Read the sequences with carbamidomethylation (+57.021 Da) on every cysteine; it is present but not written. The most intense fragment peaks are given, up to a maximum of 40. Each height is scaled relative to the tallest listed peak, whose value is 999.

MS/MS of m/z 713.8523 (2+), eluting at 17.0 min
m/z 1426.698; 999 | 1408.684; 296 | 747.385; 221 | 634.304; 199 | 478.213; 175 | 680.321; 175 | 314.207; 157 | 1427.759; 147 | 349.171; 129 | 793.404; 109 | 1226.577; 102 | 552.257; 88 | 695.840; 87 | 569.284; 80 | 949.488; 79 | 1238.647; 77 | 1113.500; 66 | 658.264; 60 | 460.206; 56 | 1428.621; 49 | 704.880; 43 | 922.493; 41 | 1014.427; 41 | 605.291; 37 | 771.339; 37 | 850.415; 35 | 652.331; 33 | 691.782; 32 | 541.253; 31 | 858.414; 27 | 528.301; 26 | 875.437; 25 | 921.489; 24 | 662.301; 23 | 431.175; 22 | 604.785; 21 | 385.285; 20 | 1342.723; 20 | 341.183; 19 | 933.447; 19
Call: SIIVDQLGVESDK + an aluminium ion in place of three protons (+23.958 Da) (site open)
Est. probability: 90%
Protein match: Acyl carrier protein (acpP, B2UQS2)
Position in protein: 12-24
Protein's organism: Akkermansia muciniphila
Ions assigned: 349.171: y(3), 478.213: y(4), 634.304: y(6), 747.385: y(7), 875.437: y(8), 1014.427: y(9), 1113.500: y(10), 1226.577: y(11), 314.207: b(3), 552.257: b(5), 680.321: b(6), 793.404: b(7), 850.415: b(8), 949.488: b(9), 460.206: y(4)-H2O, 858.414: y(8)-NH3, 604.785: y(11)-H2O^2, 605.291: y(11)-NH3^2, 662.301: b(6)-H2O, 1426.698: precursor, 431.175: internal VESD

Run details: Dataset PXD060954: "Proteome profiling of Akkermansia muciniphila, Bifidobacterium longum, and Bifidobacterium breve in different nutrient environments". Sampled organism(s): Akkermansia muciniphila ATCC BAA-835. Sample details: strain: ATCC BAA-835; treatment: monoculture; medium: BHI base medium; material: cell pellet; time: 24 h. Proteolytic enzyme: trypsin. Data were collected on timsTOF Pro.